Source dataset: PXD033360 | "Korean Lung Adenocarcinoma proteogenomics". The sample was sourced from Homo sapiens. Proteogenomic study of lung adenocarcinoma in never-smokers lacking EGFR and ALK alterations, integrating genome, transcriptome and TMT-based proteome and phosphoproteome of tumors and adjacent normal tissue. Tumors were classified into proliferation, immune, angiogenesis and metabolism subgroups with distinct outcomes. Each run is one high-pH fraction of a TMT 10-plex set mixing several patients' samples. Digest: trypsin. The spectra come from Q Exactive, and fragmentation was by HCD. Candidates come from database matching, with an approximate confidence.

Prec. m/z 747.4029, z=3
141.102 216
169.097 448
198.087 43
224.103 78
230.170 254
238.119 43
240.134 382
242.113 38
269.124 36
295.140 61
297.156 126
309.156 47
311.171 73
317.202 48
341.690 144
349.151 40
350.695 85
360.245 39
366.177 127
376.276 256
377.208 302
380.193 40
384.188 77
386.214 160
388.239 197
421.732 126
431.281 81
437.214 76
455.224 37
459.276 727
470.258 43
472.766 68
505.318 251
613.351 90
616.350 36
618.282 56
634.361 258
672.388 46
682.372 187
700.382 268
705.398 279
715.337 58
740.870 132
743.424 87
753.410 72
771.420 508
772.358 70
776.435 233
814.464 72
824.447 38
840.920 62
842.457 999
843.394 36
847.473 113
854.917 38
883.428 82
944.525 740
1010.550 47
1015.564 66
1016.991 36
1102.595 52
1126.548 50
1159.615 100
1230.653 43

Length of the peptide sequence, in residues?
Number of residues: 21.

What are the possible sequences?
[TMT6plex]-SAAPGSAAPAAGSAPAAAEEK[TMT6plex] 99%

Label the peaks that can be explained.
internal-AP-CO: 141.102
internal-AP: 169.097
internal-PGS-H2O: 224.103
intact tag: 230.170
internal-AAP: 240.134
internal-PGS: 242.113
internal-AAPG: 297.156
internal-AAPA: 311.171
b1: 317.202
a2: 360.245
y1: 376.276
internal-PGSAA: 384.188
b2: 388.239
a3: 431.281
internal-PAAGSA: 455.224
b3: 459.276
y7 2+: 472.766
y2: 505.318
b5: 613.351
y3-H2O: 616.350
y3: 634.361
a6: 672.388
b6-H2O: 682.372
b6: 700.382
y4: 705.398
a7: 743.424
b7-H2O: 753.410
b7: 771.420
y5: 776.435
a8: 814.464
b8-H2O: 824.447
b8: 842.457
y6: 847.473
y7: 944.525
b10: 1010.550
y8: 1015.564
y9: 1102.595
y10: 1159.615
y11: 1230.653

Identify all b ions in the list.
b1, b2, b3, b5, b6, b7, b8 and b10.

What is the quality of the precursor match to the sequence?
Error in ppm: +0.8 (calculated m/z 747.4023).

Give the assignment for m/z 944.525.
m/z 944.525 is due to y7, that is, the last 7 residues (PAAAEEK), charge 1+.

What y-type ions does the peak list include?
y1, y2, y3, y4, y5, y6, y7, y8, y9, y10 and y11.